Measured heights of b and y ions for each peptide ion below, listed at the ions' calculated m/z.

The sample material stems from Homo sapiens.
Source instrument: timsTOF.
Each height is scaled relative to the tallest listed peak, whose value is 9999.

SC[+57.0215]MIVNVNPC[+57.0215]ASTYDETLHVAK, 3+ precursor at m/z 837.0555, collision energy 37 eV
BEGIN PEAKS
248.070 : 3244 (b2)
379.110 : 7719 (b3)
454.277 : 3772 (y4)
492.194 : 4912 (b4)
591.263 : 8510 (b5)
668.409 : 4648 (y6)
705.306 : 4384 (b6)
796.375 : 3772 (y14(2+))
804.374 : 9911 (b7)
853.396 : 5439 (y15(2+))
902.930 : 9560 (y16(2+))
912.479 : 6230 (y8)
959.952 : 9999 (y17(2+))
1009.486 : 6313 (y18(2+))
1066.028 : 5263 (y19(2+))
1075.542 : 2192 (y9)
1131.548 : 4824 (y20(2+))
1146.508 : 6054 (b20(2+))
1263.622 : 3859 (y11)
1334.659 : 3420 (y12)
END PEAKS

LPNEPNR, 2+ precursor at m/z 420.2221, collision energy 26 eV
BEGIN PEAKS
289.162 : 2549 (y2)
515.257 : 2597 (y4)
551.282 : 1814 (b5)
629.300 : 9999 (y5)
665.325 : 1765 (b6)
726.353 : 980 (y6)
END PEAKS

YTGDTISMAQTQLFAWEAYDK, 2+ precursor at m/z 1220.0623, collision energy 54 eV
BEGIN PEAKS
437.167 : 2873 (b4)
496.240 : 4597 (y4)
538.214 : 4711 (b5)
625.283 : 6782 (y5)
651.298 : 5864 (b6)
738.330 : 8505 (b7)
811.362 : 7358 (y6)
869.371 : 7011 (b8)
882.399 : 3908 (y7)
1029.468 : 5288 (y8)
1068.467 : 7123 (b10)
1297.573 : 9999 (b12)
1628.762 : 6664 (b15)
END PEAKS

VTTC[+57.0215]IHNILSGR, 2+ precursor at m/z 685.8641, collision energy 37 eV
BEGIN PEAKS
201.123 : 3574 (b2)
432.257 : 1173 (y4)
462.202 : 5644 (b4)
545.341 : 559 (y5)
575.286 : 1340 (b5)
659.383 : 7543 (y6)
796.442 : 9999 (y7)
909.526 : 2012 (y8)
939.472 : 3967 (b8)
1069.557 : 2849 (y9)
1170.605 : 1396 (y10)
1271.652 : 503 (y11)
END PEAKS

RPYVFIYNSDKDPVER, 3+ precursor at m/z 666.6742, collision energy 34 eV
BEGIN PEAKS
250.645 : 6240 (y4(2+))
417.224 : 4079 (b3)
500.283 : 8080 (y4)
516.293 : 5917 (b4)
527.279 : 9921 (b8(2+))
611.789 : 5678 (y10(2+))
615.310 : 5200 (y5)
628.309 : 3120 (b10(2+))
663.361 : 4641 (b5)
743.405 : 3601 (y6)
749.870 : 9999 (b12(2+))
776.445 : 3759 (b6)
858.432 : 5761 (y7)
945.464 : 7758 (y8)
1059.506 : 5200 (y9)
END PEAKS